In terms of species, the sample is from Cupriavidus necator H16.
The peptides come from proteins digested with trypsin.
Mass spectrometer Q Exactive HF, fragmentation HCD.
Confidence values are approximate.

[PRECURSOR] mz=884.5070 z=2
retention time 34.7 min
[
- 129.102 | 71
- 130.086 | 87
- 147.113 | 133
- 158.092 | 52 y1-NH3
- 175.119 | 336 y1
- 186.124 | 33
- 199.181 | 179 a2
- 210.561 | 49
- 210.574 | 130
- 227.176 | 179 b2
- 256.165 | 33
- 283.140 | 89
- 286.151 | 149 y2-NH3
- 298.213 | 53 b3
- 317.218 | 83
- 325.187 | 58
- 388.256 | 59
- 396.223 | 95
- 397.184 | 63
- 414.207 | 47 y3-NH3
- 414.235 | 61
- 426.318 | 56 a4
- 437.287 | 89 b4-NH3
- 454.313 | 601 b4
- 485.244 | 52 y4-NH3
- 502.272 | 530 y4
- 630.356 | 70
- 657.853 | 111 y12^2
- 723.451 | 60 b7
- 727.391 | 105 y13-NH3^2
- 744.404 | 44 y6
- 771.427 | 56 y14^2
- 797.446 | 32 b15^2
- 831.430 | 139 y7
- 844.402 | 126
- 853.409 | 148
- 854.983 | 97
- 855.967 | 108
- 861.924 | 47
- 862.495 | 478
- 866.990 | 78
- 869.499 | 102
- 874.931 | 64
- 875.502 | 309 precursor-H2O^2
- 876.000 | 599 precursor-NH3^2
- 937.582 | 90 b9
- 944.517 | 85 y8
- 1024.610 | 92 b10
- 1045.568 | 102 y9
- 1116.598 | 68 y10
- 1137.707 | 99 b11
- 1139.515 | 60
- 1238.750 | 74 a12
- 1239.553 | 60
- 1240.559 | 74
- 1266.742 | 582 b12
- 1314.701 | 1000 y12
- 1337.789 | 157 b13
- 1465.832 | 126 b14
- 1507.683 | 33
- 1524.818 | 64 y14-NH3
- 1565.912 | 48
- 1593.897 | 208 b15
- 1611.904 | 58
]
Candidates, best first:
  LLARPTATLSLEAQQR | 99%
Formula: C76H134N24O24
Precursor error: -0.5 ppm
Observed mass: 1766.999 Da
Order not shown by the fragments: P5-T6